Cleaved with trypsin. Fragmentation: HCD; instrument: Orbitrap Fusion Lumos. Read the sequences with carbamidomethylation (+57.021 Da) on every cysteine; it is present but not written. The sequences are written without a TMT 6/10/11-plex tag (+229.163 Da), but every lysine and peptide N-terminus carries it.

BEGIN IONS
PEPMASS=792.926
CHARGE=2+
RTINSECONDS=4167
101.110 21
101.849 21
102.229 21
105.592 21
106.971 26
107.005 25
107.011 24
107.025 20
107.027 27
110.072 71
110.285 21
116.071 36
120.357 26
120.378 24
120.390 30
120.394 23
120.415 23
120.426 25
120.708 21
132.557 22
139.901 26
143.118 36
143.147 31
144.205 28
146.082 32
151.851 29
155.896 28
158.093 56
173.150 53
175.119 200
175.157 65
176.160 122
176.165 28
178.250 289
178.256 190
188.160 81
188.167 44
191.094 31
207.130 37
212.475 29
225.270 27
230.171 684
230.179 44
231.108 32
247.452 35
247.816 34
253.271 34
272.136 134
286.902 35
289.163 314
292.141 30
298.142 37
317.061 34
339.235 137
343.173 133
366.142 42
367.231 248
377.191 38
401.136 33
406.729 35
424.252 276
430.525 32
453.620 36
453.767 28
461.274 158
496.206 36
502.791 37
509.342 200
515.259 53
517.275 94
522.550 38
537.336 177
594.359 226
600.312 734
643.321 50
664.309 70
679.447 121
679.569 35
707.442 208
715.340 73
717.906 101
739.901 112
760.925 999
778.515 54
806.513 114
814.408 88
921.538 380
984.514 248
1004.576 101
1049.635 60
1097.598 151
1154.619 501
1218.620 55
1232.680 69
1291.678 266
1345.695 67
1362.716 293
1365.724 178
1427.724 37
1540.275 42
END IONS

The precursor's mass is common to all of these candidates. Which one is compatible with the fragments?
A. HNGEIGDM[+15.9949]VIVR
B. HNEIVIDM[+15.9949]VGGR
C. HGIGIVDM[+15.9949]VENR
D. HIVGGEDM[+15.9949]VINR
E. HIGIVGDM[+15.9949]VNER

C (HGIGIVDM[+15.9949]VENR).

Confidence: confident, 99%
Interpreted peaks: immonium H (110.072); y1-NH3 (158.093); y1 (175.119); tag ion (230.171); y2-NH3 (272.136); y2 (289.163); a1 (339.235); b1 (367.231); b2 (424.252); b7++ (461.274); a3 (509.342); y4 (517.275); b3 (537.336); b4 (594.359); y5-CH4SO (600.312); y5 (664.309); a5 (679.447); b5 (707.442); y6-CH4SO (715.340); precursor-CH4SO++ (760.925); a6 (778.515); b6 (806.513); y7-CH4SO (814.408); b7 (921.538); y9-CH4SO (984.514); b8-CH4SO (1004.576); y10-CH4SO (1097.598); y11-CH4SO (1154.619); y11 (1218.620)